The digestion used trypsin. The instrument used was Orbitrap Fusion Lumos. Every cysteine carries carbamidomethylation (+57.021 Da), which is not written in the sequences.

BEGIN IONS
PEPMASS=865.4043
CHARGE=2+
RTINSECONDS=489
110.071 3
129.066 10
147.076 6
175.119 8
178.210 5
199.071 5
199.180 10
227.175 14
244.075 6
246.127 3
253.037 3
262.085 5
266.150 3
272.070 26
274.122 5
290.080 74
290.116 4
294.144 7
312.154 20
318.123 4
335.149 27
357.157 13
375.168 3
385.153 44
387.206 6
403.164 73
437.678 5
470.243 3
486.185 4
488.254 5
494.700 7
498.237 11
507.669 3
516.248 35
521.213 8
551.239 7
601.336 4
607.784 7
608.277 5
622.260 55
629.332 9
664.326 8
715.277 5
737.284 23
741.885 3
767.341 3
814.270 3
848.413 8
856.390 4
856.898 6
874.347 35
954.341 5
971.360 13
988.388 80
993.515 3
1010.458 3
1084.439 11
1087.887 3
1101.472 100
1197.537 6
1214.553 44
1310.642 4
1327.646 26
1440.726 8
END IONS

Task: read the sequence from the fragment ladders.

Since the precursor at m/z 865.4043 has charge 2+, its neutral mass is 1728.794 Da.

y ladder from the C-terminus, baseline water + proton = 19.018:
y1 175.119: +156.101 = R
y2 335.149: +160.030 = C(+57.02)
y? 521.213: +186.064 = a mass that would fit W, or A + D, or E + G
y? 622.260: +101.047 = T
y? 737.284: +115.024 = D
y? 874.347: +137.063 = H
y? 988.388: +114.041 = N
y? 1101.472: +113.084 = L/I
y? 1214.553: +113.081 = L/I
y? 1327.646: +113.093 = L/I
y? 1440.726: +113.080 = L/I
From: last y ion; to: whole peptide (MH+); difference: 289.08 = a mass that would fit C(+57.02) + E

Stepping through the b ions from the N-terminus, beginning from a proton (1.007):
b2 290.080: +289.073 = a mass that would fit C(+57.02) + E
b3 403.164: +113.084 = L/I
b4 516.248: +113.084 = L/I
b5 629.332: +113.084 = L/I
b? 993.515: +364.183 = unidentified residues

These steps get as far as [gap 289.073]LLLLNHDT[gap 186.064]CR, leaving the gaps open. Each L may be isoleucine.

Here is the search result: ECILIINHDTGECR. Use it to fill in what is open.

EC(+57.02) weighs 289.073, for the gap of 289.073.
GE weighs 186.064, for the gap of 186.064.
Whole peptide: calculated 1728.792 Da, measured 1728.794.

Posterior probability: 99%
Explained peaks:
y1 175.12
y2 335.15
y4 521.21
y5 622.26
y6 737.28
y7 874.35
y7++ 437.68
y8 988.39
y8++ 494.70
y9 1101.47
y9++ 551.24
y10 1214.55
y10++ 607.78
y11 1327.65
y11++ 664.33
y12 1440.73
b2 290.08
b3 403.16
b4 516.25
b5 629.33
b8 993.52
y2-NH3 318.12
y8-NH3 971.36
y8-NH3++ 486.19
y9-NH3 1084.44
y10-NH3 1197.54
b2-H2O 272.07
b3-H2O 385.15
b4-H2O 498.24
b8-H2O++ 488.25
a2 262.09
a3 375.17
a5 601.34
p-H2O++ 856.39
internal IL-CO 199.18
internal IL 227.18
internal CI-CO 246.13
internal CI 274.12
internal CIL 387.21
imm H 110.07
p-H2O++ M+1 856.90